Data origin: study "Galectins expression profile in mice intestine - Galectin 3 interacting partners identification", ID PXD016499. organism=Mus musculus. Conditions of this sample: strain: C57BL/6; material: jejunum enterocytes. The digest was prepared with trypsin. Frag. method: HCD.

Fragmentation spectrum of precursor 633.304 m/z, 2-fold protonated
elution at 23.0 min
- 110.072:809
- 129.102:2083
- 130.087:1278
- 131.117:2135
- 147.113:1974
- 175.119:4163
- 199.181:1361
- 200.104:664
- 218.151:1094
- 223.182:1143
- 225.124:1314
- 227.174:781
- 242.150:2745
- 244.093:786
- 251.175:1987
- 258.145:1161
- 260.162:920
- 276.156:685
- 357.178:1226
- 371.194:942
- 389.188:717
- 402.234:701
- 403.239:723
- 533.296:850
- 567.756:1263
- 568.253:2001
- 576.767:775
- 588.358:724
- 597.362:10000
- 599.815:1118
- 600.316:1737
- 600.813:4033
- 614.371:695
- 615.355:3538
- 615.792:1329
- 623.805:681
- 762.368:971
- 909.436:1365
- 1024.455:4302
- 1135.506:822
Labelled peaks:
1024.455,y8
242.150,b2
129.102,y1-H2O
568.253,y9-NH3++
147.113,y1
909.436,y7
225.124,b2-NH3
130.087,y1-NH3
567.756,y9-H2O++
357.178,b3
258.145,y2-H2O
762.368,y6
533.296,y4
1135.506,y9-NH3
576.767,y9++
276.156,y2
Ranked matches:
#1 IQDFNDEKEK (99%)
Theoretical neutral mass: 1264.5935 Da
Explained intensity: 37%
Protein's organism: Mus musculus